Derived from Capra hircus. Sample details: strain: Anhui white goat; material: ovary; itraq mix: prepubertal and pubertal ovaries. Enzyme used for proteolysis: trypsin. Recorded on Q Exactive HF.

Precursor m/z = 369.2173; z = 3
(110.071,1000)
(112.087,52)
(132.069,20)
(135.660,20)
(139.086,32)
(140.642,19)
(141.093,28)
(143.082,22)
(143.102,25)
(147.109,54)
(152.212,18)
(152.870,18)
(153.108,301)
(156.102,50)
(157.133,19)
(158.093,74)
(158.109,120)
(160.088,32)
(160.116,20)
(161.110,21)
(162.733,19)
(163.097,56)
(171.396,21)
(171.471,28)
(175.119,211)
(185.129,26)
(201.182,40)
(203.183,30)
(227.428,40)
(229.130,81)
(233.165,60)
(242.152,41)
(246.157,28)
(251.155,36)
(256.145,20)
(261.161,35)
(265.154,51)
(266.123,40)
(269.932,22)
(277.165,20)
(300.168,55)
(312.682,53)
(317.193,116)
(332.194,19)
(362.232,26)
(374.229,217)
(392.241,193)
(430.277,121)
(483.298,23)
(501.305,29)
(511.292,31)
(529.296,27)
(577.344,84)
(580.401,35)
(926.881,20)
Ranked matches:
1. [+304.2054]-SHFIAAR - very strong
Calculated monoisotopic mass: 1104.6347 Da; Precursor error: -4.2 ppm; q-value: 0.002; Stretches of unproven order: none
Fragment assignments:
immonium H	110.07
immonium R-NH3	112.09
internal AA	143.08
internal IA-CO	157.13
y1-NH3	158.09
y1	175.12
internal IA	185.13
y2-NH3	229.13
internal FI-CO	233.17
y2	246.16
b2-H2O 2+	256.15
internal FI	261.16
b2 2+	265.15
y3-NH3	300.17
y3	317.19
internal FIA	332.19
b1	392.24
y4	430.28
a2	501.31
b2-H2O	511.29
b2	529.30
y5	577.34